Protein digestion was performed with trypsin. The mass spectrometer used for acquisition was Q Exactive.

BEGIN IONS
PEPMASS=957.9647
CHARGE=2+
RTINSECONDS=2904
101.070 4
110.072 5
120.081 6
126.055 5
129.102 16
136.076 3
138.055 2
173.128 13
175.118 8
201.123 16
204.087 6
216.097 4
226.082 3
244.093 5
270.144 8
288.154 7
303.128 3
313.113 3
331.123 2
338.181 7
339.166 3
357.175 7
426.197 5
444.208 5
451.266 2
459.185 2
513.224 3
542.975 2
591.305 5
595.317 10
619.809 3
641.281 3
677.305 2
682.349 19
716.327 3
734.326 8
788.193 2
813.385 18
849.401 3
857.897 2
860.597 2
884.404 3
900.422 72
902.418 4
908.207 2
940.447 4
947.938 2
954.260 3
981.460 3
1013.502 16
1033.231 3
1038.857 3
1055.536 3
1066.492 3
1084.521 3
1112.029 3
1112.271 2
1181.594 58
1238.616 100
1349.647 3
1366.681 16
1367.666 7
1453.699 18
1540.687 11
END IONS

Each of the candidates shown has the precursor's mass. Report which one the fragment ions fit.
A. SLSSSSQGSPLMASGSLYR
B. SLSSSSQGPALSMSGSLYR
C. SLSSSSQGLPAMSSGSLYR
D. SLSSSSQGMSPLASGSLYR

Answer B: SLSSSSQGPALSMSGSLYR. b and y ions that find a matching peak: 16 for A, 20 for B, 17 for C and 16 for D.

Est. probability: 0.99
Explained peaks:
- Q immonium, 101.070
- Y immonium, 136.076
- a2, 173.128
- y1, 175.118
- b2, 201.123
- internal SQ, 216.097
- b3-H2O, 270.144
- b3, 288.154
- internal SSQ, 303.128
- y2, 338.181
- b4-H2O, 357.175
- b5-H2O, 444.208
- y3, 451.266
- y11++, 591.305
- y5, 595.317
- y12++, 619.809
- b7, 677.305
- y6, 682.349
- b8-H2O, 716.327
- b8, 734.326
- y7, 813.385
- y17-NH3++, 849.401
- y17++, 857.897
- b10-H2O, 884.404
- y8, 900.422
- b10, 902.418
- y9, 1013.502
- b12-H2O, 1084.521
- y11, 1181.594
- y12, 1238.616
- y13-NH3, 1349.647
- y13, 1366.681
- y14, 1453.699